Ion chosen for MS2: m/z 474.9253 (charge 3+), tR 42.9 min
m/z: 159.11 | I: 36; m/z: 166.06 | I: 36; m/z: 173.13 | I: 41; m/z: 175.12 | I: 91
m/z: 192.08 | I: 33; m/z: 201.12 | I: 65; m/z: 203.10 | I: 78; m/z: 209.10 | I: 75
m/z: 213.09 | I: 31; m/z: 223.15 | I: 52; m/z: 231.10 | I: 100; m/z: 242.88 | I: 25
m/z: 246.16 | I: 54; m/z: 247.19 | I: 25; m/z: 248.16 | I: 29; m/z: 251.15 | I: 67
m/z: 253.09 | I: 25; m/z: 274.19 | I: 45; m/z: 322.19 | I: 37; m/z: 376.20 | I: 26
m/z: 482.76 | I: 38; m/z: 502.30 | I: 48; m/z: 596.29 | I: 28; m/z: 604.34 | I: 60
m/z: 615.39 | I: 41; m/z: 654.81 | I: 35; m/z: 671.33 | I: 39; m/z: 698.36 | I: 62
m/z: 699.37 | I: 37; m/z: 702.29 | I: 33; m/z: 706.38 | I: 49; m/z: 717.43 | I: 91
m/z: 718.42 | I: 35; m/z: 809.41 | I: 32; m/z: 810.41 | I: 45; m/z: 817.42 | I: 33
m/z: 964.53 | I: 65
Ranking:
* AHLHPDHLVEVR, probability 99%
Modifications: none
Mass error: +0.9 ppm
Share of listed intensity explained: 28%
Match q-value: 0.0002
Observed mass: 1421.754 Da
Fragment assignments:
m/z: 159.11 | I: 36 = none; m/z: 166.06 | I: 36 = none; m/z: 173.13 | I: 41 = none; m/z: 175.12 | I: 91 = y1
m/z: 192.08 | I: 33 = none; m/z: 201.12 | I: 65 = none; m/z: 203.10 | I: 78 = none; m/z: 209.10 | I: 75 = b2
m/z: 213.09 | I: 31 = none; m/z: 223.15 | I: 52 = none; m/z: 231.10 | I: 100 = none; m/z: 242.88 | I: 25 = none
m/z: 246.16 | I: 54 = none; m/z: 247.19 | I: 25 = none; m/z: 248.16 | I: 29 = none; m/z: 251.15 | I: 67 = none
m/z: 253.09 | I: 25 = none; m/z: 274.19 | I: 45 = y2; m/z: 322.19 | I: 37 = b3; m/z: 376.20 | I: 26 = none
m/z: 482.76 | I: 38 = y8++; m/z: 502.30 | I: 48 = y4; m/z: 596.29 | I: 28 = none; m/z: 604.34 | I: 60 = none
m/z: 615.39 | I: 41 = y5; m/z: 654.81 | I: 35 = none; m/z: 671.33 | I: 39 = b6; m/z: 698.36 | I: 62 = none
m/z: 699.37 | I: 37 = none; m/z: 702.29 | I: 33 = none; m/z: 706.38 | I: 49 = none; m/z: 717.43 | I: 91 = none
m/z: 718.42 | I: 35 = none; m/z: 809.41 | I: 32 = none; m/z: 810.41 | I: 45 = none; m/z: 817.42 | I: 33 = none
m/z: 964.53 | I: 65 = y8

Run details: Source species: Mus musculus. The peptides result from digestion with trypsin. Instrument: Orbitrap Exploris 480, HCD.